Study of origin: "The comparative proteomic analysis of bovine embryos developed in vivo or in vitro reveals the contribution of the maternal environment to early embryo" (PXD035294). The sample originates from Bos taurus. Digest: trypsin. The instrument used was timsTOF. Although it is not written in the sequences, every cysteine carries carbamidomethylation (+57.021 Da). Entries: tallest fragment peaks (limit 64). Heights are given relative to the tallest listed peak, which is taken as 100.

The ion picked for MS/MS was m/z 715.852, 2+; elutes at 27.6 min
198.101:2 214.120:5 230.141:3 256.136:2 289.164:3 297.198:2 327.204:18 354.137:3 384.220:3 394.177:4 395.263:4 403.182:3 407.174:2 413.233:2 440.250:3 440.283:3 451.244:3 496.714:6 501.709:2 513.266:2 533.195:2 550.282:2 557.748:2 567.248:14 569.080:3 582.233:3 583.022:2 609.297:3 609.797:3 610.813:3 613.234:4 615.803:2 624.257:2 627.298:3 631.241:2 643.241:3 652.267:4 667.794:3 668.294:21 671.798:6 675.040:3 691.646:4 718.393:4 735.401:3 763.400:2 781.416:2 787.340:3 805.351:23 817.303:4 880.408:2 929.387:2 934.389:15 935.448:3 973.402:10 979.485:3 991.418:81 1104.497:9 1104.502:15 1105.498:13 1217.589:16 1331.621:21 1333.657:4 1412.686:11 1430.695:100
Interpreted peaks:
289.16 → y2
567.25 → y4
668.29 → y5
805.35 → y6
403.18 → y6²⁺
934.39 → y7
991.42 → y8
1104.50 → y9
1217.59 → y10
609.30 → y10²⁺
1331.62 → y11
214.12 → b2
327.20 → b3
440.28 → b4
763.40 → b7
979.49 → b9
787.34 → y6-H2O
394.18 → y6-H2O²⁺
973.40 → y8-H2O
1430.70 → precursor
354.14 → int HTD
609.80 → y10²⁺ 13C
1105.50 → y9 13C
ID: VNLIGEHTDYNR
Posterior probability: 0.99
Chemical formula: C61H95N19O21 | Theoretical neutral mass: 1429.6950 Da | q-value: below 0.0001 | From protein: Galactokinase (GALK1, A6H768) | Species: Bos taurus